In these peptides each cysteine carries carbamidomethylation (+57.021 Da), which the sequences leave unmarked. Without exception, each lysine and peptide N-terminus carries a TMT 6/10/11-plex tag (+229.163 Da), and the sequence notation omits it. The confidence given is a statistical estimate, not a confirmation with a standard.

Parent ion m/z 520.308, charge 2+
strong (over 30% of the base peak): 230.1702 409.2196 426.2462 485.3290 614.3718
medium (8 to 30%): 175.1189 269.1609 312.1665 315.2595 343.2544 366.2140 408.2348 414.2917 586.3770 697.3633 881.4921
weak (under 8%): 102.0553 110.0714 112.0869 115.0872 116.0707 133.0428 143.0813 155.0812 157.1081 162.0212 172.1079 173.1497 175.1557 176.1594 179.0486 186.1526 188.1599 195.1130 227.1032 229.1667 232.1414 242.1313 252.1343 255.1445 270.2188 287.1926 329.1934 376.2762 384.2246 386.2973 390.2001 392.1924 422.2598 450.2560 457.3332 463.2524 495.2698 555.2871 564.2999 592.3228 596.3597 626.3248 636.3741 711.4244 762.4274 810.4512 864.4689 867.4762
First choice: LAAEPPGR
Est. probability: 0.99
Monoisotopic mass: 1038.6025 Da
Share of listed intensity explained: 78%
Bonds covered: 7 of 7
From protein: Serine/threonine-protein kinase ULK3 (ULK3, Q6PHR2)
Position in protein: 414-421
Neutral mass: 1038.601 Da
Specificity: one end was not made by the enzyme
Residues the ladder does not order: none
Fragment ions: 426.2462: y4; 614.3718: b4; 230.1702: tag ion; 485.3290: b3; 409.2196: y4-NH3; 414.2917: b2; 175.1189: y1; 343.2544: b1; 586.3770: a4; 315.2595: a1; 697.3633: y7; 312.1665: y3-NH3; 408.2348: y4-H2O; 112.0869: R-NH3 immonium; 457.3332: a3; 329.1934: y3; 711.4244: b5; 386.2973: a2; 626.3248: y6; 252.1343: int PPG; 102.0553: E immonium; 115.0872: int AA-CO; 157.1081: y1-H2O; 596.3597: b4-H2O; 232.1414: y2; 155.0812: int PG; 195.1130: int PP; 227.1032: int EP; 555.2871: y5; 143.0813: int AA

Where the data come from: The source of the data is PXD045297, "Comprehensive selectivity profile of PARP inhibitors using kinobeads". The sample was prepared from Homo sapiens. Experimental condition: material: lysate mix of HEK293, K-562, HepG2 cells and placenta; method: kinobeads pull-down, TMT labelled. The proteins had been digested by trypsin.